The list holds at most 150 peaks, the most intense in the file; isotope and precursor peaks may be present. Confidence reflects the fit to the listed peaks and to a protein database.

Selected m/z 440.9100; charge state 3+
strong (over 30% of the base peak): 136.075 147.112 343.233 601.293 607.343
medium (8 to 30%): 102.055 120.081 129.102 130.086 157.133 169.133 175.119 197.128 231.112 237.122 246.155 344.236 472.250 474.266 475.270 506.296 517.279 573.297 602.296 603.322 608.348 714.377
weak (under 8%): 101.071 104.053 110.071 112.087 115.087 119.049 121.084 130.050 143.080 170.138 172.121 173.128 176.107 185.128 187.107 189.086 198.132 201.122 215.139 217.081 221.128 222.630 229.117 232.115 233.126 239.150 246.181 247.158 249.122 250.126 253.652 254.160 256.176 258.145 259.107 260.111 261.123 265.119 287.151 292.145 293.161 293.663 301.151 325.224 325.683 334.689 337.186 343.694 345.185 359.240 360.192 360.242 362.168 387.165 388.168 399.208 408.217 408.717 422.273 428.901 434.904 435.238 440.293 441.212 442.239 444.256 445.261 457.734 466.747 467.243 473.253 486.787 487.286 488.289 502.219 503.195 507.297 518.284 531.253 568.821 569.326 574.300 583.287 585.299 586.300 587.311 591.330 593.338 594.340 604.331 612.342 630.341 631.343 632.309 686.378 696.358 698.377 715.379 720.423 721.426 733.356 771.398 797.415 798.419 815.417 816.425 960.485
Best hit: VRSEELTYPVK
Confidence in the match: almost certain
Elemental formula: C59H97N15O19
Mass error: -0.3 ppm
Precursor neutral mass: 1319.708 Da
Residues the ladder does not order: V1-R2, S3-E4
Assignments:
- 102.055: immonium E
- 112.087: immonium R-17
- 120.081: b(2)-17^2+
- 129.102: y(1)-18
- 130.086: y(1)-17
- 136.075: immonium Y
- 147.112: y(1)
- 169.133: internal PV-28
- 170.138: internal PV-28 isotope
- 172.121: y(3)^2+
- 189.086: internal SE-28
- 197.128: internal PV
- 198.132: internal PV isotope
- 215.139: internal LT
- 217.081: internal SE
- 237.122: internal TY-28
- 239.150: b(2)-17
- 246.181: y(2)
- 253.652: y(4)^2+
- 256.176: b(2)
- 261.123: internal YP
- 265.119: internal TY
- 292.145: b(5)-18^2+
- 301.151: b(5)^2+
- 325.224: y(3)-18
- 343.233: y(3)
- 344.236: y(3) isotope
- 360.192: internal YPV
- 362.168: internal TYP
- 399.208: b(7)-18^2+
- 408.217: b(7)^2+
- 408.717: b(7)^2+ isotope
- 434.904: p-18^3+
- 435.238: p-18^3+ isotope
- 444.256: a(4)
- 445.261: a(4) isotope
- 472.250: b(4)
- 473.253: b(4) isotope
- 488.289: y(4)-18
- 506.296: y(4)
- 507.297: y(4) isotope
- 573.297: a(5)
- 574.300: a(5) isotope
- 583.287: b(5)-18
- 601.293: b(5)
- 602.296: b(5) isotope
- 607.343: y(5)
- 608.348: y(5) isotope
- 686.378: a(6)
- 714.377: b(6)
- 715.379: b(6) isotope
- 720.423: y(6)
- 721.426: y(6) isotope
- 797.415: b(7)-18
- 798.419: b(7)-18 isotope
- 815.417: b(7)
- 816.425: b(7) isotope
- 960.485: b(8)-18

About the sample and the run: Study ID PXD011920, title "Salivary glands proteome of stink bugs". Experimental condition: material: salivary glands (mature females); extract: soluble protein, trypsin digest. The proteins were cleaved with trypsin. Spectra were acquired on Q Exactive Plus.